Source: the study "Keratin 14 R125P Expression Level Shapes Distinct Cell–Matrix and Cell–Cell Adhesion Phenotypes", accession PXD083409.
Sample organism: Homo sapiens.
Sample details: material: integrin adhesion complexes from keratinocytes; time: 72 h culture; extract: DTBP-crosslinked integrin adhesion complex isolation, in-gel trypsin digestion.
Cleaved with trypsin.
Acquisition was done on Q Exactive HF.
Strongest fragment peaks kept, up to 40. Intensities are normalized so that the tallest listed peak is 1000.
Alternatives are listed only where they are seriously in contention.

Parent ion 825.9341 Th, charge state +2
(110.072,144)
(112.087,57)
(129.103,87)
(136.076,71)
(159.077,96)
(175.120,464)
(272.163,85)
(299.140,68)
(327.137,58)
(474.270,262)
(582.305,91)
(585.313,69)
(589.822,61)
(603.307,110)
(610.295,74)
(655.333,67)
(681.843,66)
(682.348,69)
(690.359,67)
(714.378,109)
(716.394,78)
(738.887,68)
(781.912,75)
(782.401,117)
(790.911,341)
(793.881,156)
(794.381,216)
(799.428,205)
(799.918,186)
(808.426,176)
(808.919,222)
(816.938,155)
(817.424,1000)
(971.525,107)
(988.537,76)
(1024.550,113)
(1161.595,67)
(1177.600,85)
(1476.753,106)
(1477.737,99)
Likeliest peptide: KITMLEM(ox)KELNER (leaning); alternatively KITM(ox)LEMKELNER (doubtful)
These differ only in where the modification sits.
Protein's organism: Homo sapiens | Measured neutral mass: 1649.854 Da
Annotation (best match): 112.087 [imm. R-NH3], 175.120 [y1], 474.270 [b4], 716.394 [b6], 738.887 [b12^2+], 816.938 [parent-H2O^2+], 817.424 [parent-NH3^2+], 1177.600 [y9], 1476.753 [b12]